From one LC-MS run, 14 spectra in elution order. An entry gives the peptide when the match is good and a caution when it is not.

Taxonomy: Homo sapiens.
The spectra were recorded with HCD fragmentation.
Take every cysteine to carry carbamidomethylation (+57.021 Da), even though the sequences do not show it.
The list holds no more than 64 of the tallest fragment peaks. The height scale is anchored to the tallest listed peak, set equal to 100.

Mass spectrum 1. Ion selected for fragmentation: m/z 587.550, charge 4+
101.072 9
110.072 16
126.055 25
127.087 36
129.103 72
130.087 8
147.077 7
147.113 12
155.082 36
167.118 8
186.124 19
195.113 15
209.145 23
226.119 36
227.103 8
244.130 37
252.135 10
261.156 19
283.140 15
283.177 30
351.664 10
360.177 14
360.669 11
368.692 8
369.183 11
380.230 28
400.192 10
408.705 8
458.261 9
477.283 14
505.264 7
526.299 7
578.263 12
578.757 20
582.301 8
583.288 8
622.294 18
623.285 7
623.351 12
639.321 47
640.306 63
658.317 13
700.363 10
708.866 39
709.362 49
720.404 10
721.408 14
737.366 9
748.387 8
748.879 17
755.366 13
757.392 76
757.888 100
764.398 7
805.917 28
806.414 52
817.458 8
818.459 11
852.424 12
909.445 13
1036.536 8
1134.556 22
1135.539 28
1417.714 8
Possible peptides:
1. GGN(deam)KPQGPPPPGKPQGPPPQGDNK (40%)
2. GGNKPQGPPPPGKPQ(deam)GPPPQGDNK (35%)
3. GGNKPQ(deam)GPPPPGKPQGPPPQGDNK (20%)
Localization is not certain.
Annotated peaks (best match):
101.072  Imm-Q
129.103  y1-H2O
130.087  y1-NH3
147.113  y1
244.130  y2-NH3
252.135  int(GPP)
261.156  y2
283.140  b6-H2O++
283.177  int(PGK)
360.177  b8-H2O++
360.669  b8-NH3++
369.183  b8++
380.230  int(PPGK)
408.705  b9-H2O++
477.283  int(PPPGK)
505.264  y15+++
583.288  b6
622.294  b7-H2O
623.285  b7-NH3
640.306  b7
658.317  y6
708.866  y14++
709.362  a8
737.366  b8
748.387  b16++
748.879  y15-NH3++
755.366  y7
757.392  y15++
757.888  y15++ M+1
805.917  y16++
806.414  y16++ M+1
852.424  y8
909.445  y9
1134.556  y11

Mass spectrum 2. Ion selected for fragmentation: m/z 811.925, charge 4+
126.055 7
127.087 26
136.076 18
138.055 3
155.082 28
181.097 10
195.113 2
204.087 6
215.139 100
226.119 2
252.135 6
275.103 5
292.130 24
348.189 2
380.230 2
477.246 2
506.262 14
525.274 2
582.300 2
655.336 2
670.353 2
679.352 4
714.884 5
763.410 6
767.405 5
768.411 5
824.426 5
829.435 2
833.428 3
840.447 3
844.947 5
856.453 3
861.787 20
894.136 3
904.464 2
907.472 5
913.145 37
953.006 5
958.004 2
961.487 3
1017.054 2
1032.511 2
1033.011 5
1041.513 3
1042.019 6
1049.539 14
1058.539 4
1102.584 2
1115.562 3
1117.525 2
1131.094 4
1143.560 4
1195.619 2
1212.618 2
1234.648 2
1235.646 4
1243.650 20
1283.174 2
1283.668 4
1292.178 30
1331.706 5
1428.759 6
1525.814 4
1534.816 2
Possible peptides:
1. PGKPQGPPPQGGNKPQGPPPPGKPQGPPPQGGSK (90%)
Share of listed intensity explained: 51%; Residues the ladder does not order: P1-G2, K3-P4, P9-Q10, G12-N13, P15-Q16, G17-P18, G22-K23, P24-Q25, P28-Q30, G31-K34
Annotated peaks:
127.087  a2
155.082  b2
195.113  int(PP)
226.119  int(PQ)
252.135  int(GPP)
348.189  y4
380.230  b4
477.246  int(PQGPP)
525.274  y11++
582.300  int(PQGGNK)
670.353  y7
714.884  y15++
763.410  y16++
767.405  y8
824.426  y9
829.435  y26+++
840.447  y18++
861.787  y27+++
894.136  y28+++
913.145  y29+++
953.006  y20++
1017.054  y21++
1032.511  y11-NH3
1049.539  y11
1102.584  y23++
1131.094  y24++
1212.618  b13
1234.648  y13
1243.650  y26++
1283.174  y27-H2O++
1283.668  y27-NH3++
1292.178  y27++
1331.706  y14
1428.759  y15
1525.814  y16

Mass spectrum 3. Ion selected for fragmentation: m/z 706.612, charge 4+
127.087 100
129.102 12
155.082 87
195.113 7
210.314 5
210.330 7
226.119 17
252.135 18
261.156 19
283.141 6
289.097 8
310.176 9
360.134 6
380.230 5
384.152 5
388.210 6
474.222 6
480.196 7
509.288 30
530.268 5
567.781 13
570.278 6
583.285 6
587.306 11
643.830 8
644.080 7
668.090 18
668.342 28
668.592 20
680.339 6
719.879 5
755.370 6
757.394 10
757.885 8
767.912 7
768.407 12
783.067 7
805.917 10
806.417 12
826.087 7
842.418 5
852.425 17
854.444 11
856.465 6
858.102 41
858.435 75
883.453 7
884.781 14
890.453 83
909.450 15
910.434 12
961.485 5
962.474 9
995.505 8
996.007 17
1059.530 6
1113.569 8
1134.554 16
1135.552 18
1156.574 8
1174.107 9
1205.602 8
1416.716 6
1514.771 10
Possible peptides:
1. GPPPQGGNKPQ(deam)GPPPPGKPQGPPPQGDNK (60%)
2. GPPPQGGN(deam)KPQGPPPPGKPQGPPPQGDNK (25%)
3. GPPPQ(deam)GGNKPQGPPPPGKPQGPPPQGDNK (10%)
Localization is not certain.
Annotated peaks (best match):
127.087  a2
129.102  y1-H2O
155.082  b2
195.113  int(PP)
226.119  int(PQ)
252.135  b3
261.156  y2
283.141  int(PQG)
380.230  int(PPGK)
530.268  b11++
567.781  y11++
643.830  y26++++
644.080  y26++++ M+1
668.090  y27++++
668.342  y27++++ M+1
668.592  y27++++ M+2
755.370  y7
757.394  y15++
783.067  y24+++
805.917  y16++
806.417  y16++ M+1
852.425  y8
854.444  y17++
858.102  y26+++
858.435  y26+++ M+1
890.453  y27+++
909.450  y9
996.007  y20++
1059.530  b11
1134.554  y11
1135.552  y11 M+1
1174.107  y24++
1416.716  y14

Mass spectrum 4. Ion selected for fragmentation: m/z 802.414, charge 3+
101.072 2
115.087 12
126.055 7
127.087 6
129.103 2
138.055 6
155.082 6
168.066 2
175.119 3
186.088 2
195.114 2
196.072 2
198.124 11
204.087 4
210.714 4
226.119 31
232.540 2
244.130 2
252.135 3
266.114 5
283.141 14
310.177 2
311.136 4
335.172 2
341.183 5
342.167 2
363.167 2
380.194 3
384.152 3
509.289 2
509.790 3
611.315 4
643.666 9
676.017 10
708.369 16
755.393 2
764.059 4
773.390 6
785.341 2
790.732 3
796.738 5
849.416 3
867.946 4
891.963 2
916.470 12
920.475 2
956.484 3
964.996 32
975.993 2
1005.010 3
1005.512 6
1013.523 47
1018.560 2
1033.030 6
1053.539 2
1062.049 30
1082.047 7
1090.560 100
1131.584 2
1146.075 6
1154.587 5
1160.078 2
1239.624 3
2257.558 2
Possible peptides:
1. PQGPPPPPQGGRPHRPPQ(deam)GQPPQ (50%)
2. PQGPPPPPQGGRPHRPPQGQ(deam)PPQ (45%)
Localization is not certain.
Annotated peaks (best match):
101.072  Imm-Q
127.087  int(GP-CO)
155.082  int(GP)
186.088  int(QG)
195.114  int(PP)
198.124  a2
226.119  b2
244.130  y2
252.135  int(GPP)
266.114  b3-NH3
283.141  b3
341.183  y3
363.167  b4-NH3
380.194  b4
708.369  y20+++
755.393  y14++
796.738  precursor-NH3+++
849.416  y8
867.946  y16++
916.470  y17++
956.484  y18-NH3++
964.996  y18++
1005.010  y19-NH3++
1005.512  y9
1013.523  y19++
1033.030  b20++
1053.539  y20-NH3++
1062.049  y20++
1082.047  y21-NH3++
1090.560  y21++
1146.075  y22-NH3++
1154.587  y22++
1239.624  y11

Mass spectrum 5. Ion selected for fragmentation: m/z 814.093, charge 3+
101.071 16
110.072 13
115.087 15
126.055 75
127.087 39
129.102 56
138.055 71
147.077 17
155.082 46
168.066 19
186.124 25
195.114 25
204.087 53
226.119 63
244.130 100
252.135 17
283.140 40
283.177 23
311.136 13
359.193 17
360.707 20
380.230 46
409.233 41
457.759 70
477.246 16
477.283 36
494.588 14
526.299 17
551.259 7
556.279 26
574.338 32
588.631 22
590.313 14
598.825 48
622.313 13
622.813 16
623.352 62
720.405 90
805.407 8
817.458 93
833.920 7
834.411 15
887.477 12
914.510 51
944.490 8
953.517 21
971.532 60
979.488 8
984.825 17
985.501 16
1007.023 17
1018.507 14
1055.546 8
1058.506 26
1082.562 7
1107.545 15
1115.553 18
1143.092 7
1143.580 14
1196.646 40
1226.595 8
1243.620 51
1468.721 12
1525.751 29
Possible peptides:
1. GQPKNGGQPPPGQPKGPPPPPGQPK picked at isotope +1 (80%)
2. something else (20%)
Annotated peaks:
101.071  Imm-Q
129.102  y1-H2O
252.135  int(PPG)
283.140  b3
283.177  int(PKG)
360.707  y7++
380.230  int(PKGP)
409.233  y8++
457.759  y9++
477.246  int(PPPGQ)
477.283  int(PKGPP)
526.299  y5
574.338  int(PKGPPP)
622.313  b13++
622.813  b13++ M+1
623.352  y6
720.405  y7
817.458  y8
914.510  y9
971.532  y10
1115.553  b12
1226.595  b13-NH3
1243.620  b13

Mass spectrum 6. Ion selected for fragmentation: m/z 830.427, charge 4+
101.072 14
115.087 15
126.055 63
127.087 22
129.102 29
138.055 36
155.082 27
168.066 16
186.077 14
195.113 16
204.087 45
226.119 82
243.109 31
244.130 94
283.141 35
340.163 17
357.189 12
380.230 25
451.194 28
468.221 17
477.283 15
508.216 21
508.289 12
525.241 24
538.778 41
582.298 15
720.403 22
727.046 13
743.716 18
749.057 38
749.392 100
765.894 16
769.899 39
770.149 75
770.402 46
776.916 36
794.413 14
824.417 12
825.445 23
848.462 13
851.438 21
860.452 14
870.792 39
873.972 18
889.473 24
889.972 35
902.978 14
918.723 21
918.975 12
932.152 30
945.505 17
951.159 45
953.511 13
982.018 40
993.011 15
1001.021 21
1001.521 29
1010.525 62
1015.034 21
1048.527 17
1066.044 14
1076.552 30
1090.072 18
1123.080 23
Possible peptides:
1. AGNPQGPSPQGGNKPQGPPPPPGKPQGPPPQGGNK (90%)
Share of listed intensity explained: 48%; Residues the ladder does not order: A1-N3, P7-S8, P9-K14, P15-G17, P20-K24, P25-Q26, P28-K35
Annotated peaks:
101.072  a2
129.102  y1-H2O
243.109  b3
244.130  y2-NH3
283.141  int(PQG)
340.163  b4
357.189  y4-H2O
380.230  int(PPGK)
451.194  b5-NH3
468.221  b5
477.283  int(PPPGK)
508.216  b6-NH3
508.289  int(PGKPQ)
525.241  b6
538.778  y11++
582.298  int(PQGGNK)
769.899  y32++++
770.149  y32++++ M+1
770.402  y32++++ M+2
776.916  y16++
794.413  y8
825.445  y17++
851.438  y9
870.792  y27+++
873.972  y18++
932.152  y29+++
951.159  y30+++
1015.034  y21++
1076.552  y11

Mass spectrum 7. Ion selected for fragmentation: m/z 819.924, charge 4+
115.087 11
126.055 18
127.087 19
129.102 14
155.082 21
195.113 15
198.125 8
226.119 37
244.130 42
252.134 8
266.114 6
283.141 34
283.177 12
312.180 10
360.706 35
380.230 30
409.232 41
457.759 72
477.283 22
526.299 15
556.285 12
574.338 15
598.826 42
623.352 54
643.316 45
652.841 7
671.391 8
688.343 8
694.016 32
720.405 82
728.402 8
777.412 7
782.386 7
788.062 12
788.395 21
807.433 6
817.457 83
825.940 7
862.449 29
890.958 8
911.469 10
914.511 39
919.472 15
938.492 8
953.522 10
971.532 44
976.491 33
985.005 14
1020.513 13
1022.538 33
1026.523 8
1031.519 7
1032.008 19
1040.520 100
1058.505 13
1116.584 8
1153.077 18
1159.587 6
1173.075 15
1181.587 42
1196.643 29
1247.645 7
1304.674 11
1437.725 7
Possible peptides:
1. SRSPQSPPGKPQGPPPQGGNQPQGPPPPPGKPQ picked at isotope +1 (90%)
Share of listed intensity explained: 86%; Residues the ladder does not order: S1-Q5, P7-K10, P11-Q12, P14-Q17, P22-Q23, P29-K31, P32-Q33
Annotated peaks:
127.087  int(PG-CO)
155.082  int(PG)
195.113  int(PP)
226.119  y2-H2O
244.130  y2
252.134  int(PPG)
283.141  int(PQG)
283.177  int(PGK)
312.180  y6++
360.706  y7++
380.230  int(PPGK)
409.232  y8++
457.759  y9++
477.283  int(PPGKP)
526.299  y5
556.285  b5
574.338  int(PPPPGK)
598.826  y12++
623.352  y6
643.316  b6
652.841  b13++
694.016  b21+++
720.405  y7
788.062  b24+++
788.395  b24+++ M+1
817.457  y8
862.449  b17++
890.958  b18++
914.511  y9
919.472  b19++
971.532  y10
976.491  b20++
1022.538  b10
1031.519  b21-H2O++
1032.008  b21-NH3++
1040.520  b21++
1153.077  b23++
1173.075  b24-NH3++
1181.587  b24++
1196.643  y12
1247.645  b12
1304.674  b13

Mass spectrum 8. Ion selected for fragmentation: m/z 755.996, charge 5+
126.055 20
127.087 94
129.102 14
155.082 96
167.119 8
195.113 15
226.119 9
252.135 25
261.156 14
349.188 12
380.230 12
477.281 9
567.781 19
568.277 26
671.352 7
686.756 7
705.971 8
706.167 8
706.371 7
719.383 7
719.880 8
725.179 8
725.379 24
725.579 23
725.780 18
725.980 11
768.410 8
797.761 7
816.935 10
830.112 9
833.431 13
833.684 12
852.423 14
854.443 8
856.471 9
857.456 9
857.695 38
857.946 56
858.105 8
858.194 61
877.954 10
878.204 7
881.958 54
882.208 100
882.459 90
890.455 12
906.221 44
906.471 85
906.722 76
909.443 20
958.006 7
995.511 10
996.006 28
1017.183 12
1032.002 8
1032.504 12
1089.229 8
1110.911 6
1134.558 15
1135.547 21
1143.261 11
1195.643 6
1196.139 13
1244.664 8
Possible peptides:
1. GPPPPPGKPQGPPPQGGNKPQGPPPPGKPQGPPPQGDNK picked at isotope +1 (20%)
2. GPPPPPGKPQGPPPQGGNKPQ(deam)GPPPPGKPQGPPPQGDNK (20%)
3. GPPPPPGKPQGPPPQGGN(deam)KPQGPPPPGKPQGPPPQGDNK (10%)
4. something else (50%)
Annotated peaks (best match):
127.087  a2
129.102  y1-H2O
155.082  b2
252.135  b3
261.156  y2
349.188  b4
380.230  int(PPGK)
477.281  int(PPPGK)
567.781  y11++
568.277  y11++ M+1
852.423  y8
854.443  y17++
909.443  y9
995.511  y20++
996.006  y20++ M+1
1134.558  y11

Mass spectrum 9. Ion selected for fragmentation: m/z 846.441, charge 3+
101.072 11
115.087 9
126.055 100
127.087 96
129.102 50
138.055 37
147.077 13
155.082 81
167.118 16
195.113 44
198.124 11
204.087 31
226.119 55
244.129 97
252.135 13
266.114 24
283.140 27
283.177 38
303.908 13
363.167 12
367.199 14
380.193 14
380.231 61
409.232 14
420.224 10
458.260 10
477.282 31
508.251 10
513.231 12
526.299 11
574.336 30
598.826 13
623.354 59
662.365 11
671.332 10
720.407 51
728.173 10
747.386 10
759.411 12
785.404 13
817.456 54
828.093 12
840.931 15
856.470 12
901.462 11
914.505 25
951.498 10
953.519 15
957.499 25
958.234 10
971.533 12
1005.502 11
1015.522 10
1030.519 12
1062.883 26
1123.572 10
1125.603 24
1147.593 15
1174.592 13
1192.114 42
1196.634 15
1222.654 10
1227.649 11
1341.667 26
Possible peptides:
1. PGQPKN(deam)GGQPPPGQPKGPPPPPGQPK (75%)
2. PGQPKNGGQ(deam)PPPGQPKGPPPPPGQPK (10%)
3. PGQPKNGGQPPPGQ(deam)PKGPPPPPGQPK (5%)
Localization is not certain.
Annotated peaks (best match):
101.072  Imm-Q
127.087  a2
129.102  y1-H2O
155.082  b2
252.135  int(PPG)
266.114  b3-NH3
283.140  b3
283.177  int(PKG)
363.167  b4-NH3
380.193  b4
380.231  int(PKGP)
409.232  y8++
420.224  int(QPPP)
477.282  int(PKGPP)
526.299  y5
574.336  int(PKGPPP)
623.354  y6
671.332  b14++
720.407  y7
817.456  y8
914.505  y9
971.533  y10
1015.522  y21++
1147.593  b24++
1341.667  b14

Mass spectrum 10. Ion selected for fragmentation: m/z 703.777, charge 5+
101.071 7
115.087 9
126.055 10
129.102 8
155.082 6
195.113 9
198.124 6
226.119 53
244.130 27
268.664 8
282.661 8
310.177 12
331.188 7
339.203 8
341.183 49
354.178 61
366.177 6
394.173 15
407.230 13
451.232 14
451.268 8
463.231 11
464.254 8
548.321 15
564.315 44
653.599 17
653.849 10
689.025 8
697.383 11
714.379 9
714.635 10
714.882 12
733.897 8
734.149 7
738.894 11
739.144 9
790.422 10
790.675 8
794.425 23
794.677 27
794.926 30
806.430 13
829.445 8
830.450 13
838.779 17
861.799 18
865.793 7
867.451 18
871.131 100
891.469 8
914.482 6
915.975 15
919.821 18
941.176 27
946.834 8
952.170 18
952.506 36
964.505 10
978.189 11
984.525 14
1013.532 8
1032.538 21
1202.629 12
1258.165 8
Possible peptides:
1. PQQPLPPPAGKPQGPPPPPQGGRPHRPPQGQPPQ (90%)
Share of listed intensity explained: 45%; Residues the ladder does not order: P1-Q2, P8-K11, P12-G14, P19-Q31, P33-Q34
Annotated peaks:
101.071  Imm-Q
155.082  int(GP)
195.113  int(PP)
198.124  a2
226.119  b2
244.130  y2
339.203  int(QPL)
341.183  y3
354.178  b3
451.232  b4
451.268  int(PPAGK)
548.321  int(PPPAGK)
564.315  b5
697.383  b14++
867.451  y16++
915.975  y17++
919.821  y27+++
952.170  y28+++
952.506  y28+++ M+1
964.505  y18++
984.525  y29+++
1202.629  y23++
1258.165  y24-NH3++

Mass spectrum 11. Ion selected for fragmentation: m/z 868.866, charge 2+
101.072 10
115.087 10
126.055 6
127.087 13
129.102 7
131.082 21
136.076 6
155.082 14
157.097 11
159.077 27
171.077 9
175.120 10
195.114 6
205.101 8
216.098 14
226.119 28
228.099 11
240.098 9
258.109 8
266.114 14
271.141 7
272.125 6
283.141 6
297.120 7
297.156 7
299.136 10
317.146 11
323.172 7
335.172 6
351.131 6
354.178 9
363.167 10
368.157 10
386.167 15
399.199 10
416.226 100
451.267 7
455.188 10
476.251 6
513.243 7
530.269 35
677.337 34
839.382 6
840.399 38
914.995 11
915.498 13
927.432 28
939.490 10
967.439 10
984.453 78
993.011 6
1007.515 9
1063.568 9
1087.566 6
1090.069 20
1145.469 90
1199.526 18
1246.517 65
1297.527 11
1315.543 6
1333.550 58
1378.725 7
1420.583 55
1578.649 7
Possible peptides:
1. SAGTSSTCGSYFN(deam)PGSR (98%)
Share of listed intensity explained: 48%; Residues the ladder does not order: S1-A2, C8-N13, P14-S16
Annotated peaks:
127.087  int(PG-CO)
131.082  a2
136.076  Imm-Y
155.082  int(PG)
159.077  b2
175.120  y1
216.098  b3
299.136  b4-H2O
317.146  b4
386.167  b5-H2O
399.199  y4-NH3
416.226  y4
513.243  y5-H2O
1145.469  y10
1246.517  y11
1315.543  y12-H2O
1333.550  y12
1420.583  y13
1578.649  y15

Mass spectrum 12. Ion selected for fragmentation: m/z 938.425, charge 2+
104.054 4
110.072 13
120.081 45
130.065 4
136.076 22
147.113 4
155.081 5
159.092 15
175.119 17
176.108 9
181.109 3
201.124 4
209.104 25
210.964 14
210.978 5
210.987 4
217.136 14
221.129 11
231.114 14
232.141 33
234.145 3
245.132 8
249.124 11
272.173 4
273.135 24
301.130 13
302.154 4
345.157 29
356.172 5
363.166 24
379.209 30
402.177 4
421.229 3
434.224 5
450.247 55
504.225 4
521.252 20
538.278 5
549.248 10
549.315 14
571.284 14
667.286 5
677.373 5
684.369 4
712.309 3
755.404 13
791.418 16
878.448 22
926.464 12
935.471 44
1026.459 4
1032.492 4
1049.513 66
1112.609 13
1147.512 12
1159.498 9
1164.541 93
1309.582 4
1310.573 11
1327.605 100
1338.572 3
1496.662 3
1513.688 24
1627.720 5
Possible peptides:
1. FTNWYDNGSNQVAFGR (99%)
Share of listed intensity explained: 78%; Residues the ladder does not order: F1-T2
Annotated peaks:
120.081  Imm-F
136.076  Imm-Y
159.092  Imm-W
175.119  y1
221.129  a2
231.114  b2-H2O
232.141  y2
249.124  b2
273.135  int(NW-CO)
301.130  int(NW)
345.157  b3-H2O
363.166  b3
379.209  y3
402.177  int(TNW)
450.247  y4
521.252  a4
549.248  b4
549.315  y5
677.373  y6
712.309  b5
791.418  y7
878.448  y8
935.471  y9
1032.492  y10-NH3
1049.513  y10
1147.512  y11-NH3
1164.541  y11
1309.582  y12-H2O
1310.573  y12-NH3
1327.605  y12
1496.662  y13-NH3
1513.688  y13
1627.720  y14

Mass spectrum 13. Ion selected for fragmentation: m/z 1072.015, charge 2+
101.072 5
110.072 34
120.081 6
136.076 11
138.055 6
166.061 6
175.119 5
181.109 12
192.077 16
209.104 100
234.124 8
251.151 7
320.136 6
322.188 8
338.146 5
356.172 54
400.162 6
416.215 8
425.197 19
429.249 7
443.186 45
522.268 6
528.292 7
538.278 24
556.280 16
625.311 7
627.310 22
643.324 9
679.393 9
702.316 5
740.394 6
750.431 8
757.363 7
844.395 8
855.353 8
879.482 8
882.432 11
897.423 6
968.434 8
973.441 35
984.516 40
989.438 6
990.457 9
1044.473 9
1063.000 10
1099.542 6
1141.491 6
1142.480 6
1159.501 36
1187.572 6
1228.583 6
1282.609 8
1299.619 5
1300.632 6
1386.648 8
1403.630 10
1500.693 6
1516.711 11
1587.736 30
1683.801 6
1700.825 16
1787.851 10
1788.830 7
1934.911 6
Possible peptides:
1. AHFSISNSAEDPFIAIHAES (99%)
Share of listed intensity explained: 75%; Residues the ladder does not order: A1-H2, S4-S6, P12-F13, H17-S20
Annotated peaks:
110.072  Imm-H
120.081  Imm-F
181.109  a2
209.104  b2
251.151  int(IH)
320.136  int(HAE-H2O)
322.188  int(AIH)
338.146  int(HAE)
356.172  b3
425.197  b4-H2O
429.249  int(PFIA)
443.186  y4
538.278  b5-H2O
625.311  b6-H2O
627.310  y6
643.324  b6
679.393  int(PFIAIH)
702.316  b13++
740.394  y7
757.363  b7
844.395  b8
897.423  b9-H2O
984.516  y9
1044.473  b10
1063.000  precursor-H2O++
1099.542  y10
1141.491  b11-H2O
1142.480  b11-NH3
1159.501  b11
1228.583  y11
1299.619  y12
1300.632  y12 M+1
1386.648  y13
1403.630  b13
1500.693  y14
1516.711  b14
1587.736  b15
1683.801  b16-NH3
1700.825  b16
1787.851  y17
1934.911  y18

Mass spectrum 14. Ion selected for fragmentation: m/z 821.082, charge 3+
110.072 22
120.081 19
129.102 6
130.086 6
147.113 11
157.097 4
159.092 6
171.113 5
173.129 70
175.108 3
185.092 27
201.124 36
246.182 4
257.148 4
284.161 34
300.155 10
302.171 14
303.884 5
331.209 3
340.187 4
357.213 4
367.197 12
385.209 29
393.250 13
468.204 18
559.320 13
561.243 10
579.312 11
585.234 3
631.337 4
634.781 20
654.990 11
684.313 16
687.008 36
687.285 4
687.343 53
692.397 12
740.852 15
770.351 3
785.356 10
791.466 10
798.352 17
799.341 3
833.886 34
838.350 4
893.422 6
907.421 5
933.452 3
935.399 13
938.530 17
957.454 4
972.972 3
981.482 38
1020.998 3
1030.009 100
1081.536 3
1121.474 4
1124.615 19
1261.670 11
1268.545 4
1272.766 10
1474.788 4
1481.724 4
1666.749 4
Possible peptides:
1. SLTTPPCTENVHWFVLADFVK (99%)
Share of listed intensity explained: 57%; Residues the ladder does not order: S1-L2, P6-E9, N10-V11, A17-D18
Annotated peaks:
110.072  Imm-H
120.081  Imm-F
129.102  y1-H2O
130.086  y1-NH3
147.113  y1
159.092  Imm-W
173.129  a2
201.124  b2
246.182  y2
284.161  b3-H2O
300.155  int(TTP)
302.171  b3
385.209  b4-H2O
393.250  y3
579.312  y5
585.234  int(PPCTE)
631.337  y10++
692.397  y6
791.466  y7
933.452  b16-NH3++
938.530  y8
972.972  y16-NH3++
981.482  y16++
1020.998  y17-H2O++
1030.009  y17++
1124.615  y9
1261.670  y10
1474.788  y12